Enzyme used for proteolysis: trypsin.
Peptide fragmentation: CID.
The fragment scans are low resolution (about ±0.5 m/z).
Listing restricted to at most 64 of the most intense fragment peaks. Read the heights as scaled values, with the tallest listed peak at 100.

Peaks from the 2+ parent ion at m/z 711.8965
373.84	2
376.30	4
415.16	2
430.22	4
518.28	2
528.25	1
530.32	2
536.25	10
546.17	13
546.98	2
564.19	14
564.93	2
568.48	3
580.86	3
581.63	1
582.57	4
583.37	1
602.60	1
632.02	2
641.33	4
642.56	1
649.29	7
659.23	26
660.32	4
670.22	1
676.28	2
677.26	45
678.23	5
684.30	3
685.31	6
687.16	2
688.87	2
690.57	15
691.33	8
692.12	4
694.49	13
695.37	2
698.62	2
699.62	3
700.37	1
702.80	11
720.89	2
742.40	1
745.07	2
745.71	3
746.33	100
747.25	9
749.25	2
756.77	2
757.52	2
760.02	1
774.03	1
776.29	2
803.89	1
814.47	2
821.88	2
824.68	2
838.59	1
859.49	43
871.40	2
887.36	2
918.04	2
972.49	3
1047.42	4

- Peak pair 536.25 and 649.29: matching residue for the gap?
  They sit 113.04 apart, and that matches leucine or isoleucine (L/I) (residue mass 113.08).

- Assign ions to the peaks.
  376.30: y1
430.22: y5(2+)
536.25: y2
546.17: b5-H2O
546.98: b5-H2O 13C
564.19: b5
580.86: y8(2+)
649.29: y3
659.23: b6-H2O
660.32: b6-H2O 13C
677.26: b6
678.23: b6 13C
702.80: p-H2O(2+)
746.33: y4
747.25: y4 13C
859.49: y5
887.36: b8
972.49: y6
1047.42: b9

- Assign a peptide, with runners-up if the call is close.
  FDTSILPIC[+57.0215]K[+229.1629] [near certain, 99%]

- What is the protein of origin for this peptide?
  Testican-3 (Spock3, Q8BKV0), residues 241 to 250; it is shared, with other genes numbering 1.

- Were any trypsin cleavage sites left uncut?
  No, none.